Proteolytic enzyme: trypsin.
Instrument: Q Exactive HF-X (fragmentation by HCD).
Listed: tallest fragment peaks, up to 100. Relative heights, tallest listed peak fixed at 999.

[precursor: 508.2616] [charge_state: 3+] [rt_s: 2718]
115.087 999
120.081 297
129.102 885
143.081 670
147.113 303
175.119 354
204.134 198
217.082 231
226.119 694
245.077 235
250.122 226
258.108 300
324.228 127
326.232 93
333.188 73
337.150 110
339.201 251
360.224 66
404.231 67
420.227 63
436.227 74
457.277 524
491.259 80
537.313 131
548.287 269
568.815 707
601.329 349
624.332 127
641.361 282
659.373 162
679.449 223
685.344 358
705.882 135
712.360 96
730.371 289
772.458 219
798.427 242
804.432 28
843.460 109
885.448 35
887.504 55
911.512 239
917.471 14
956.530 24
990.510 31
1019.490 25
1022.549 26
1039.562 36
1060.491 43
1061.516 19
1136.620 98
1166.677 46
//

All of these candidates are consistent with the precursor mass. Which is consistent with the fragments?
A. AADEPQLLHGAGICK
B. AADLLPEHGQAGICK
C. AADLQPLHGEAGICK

The answer is AADEPQLLHGAGICK, option A. In terms of matched b and y ions, the counts are 13 for A, 6 for B and 6 for C.

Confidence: almost certain
Annotation: 147.11: y(1), 250.12: y(2), 420.23: y(4), 491.26: y(5), 548.29: y(6), 685.34: y(7), 798.43: y(8), 911.51: y(9), 1039.56: y(10), 1136.62: y(11), 568.82: y(11)^2+, 143.08: b(2), 258.11: b(3), 129.10: y(1)-H2O, 1022.55: y(10)-NH3, 624.33: y(12)-H2O^2+, 115.09: a(2), 217.08: int(DE-CO), 226.12: int(PQ), 245.08: int(DE), 339.20: int(PQL)
Likely co-fragmented peptide: LNKPILLEGSPGVGK [z=3] - 204.13: y(2), 360.22: y(4), 457.28: y(5), 601.33: y(7), 679.45: b(6), 730.37: y(8), 843.46: y(9), 1166.68: y(12)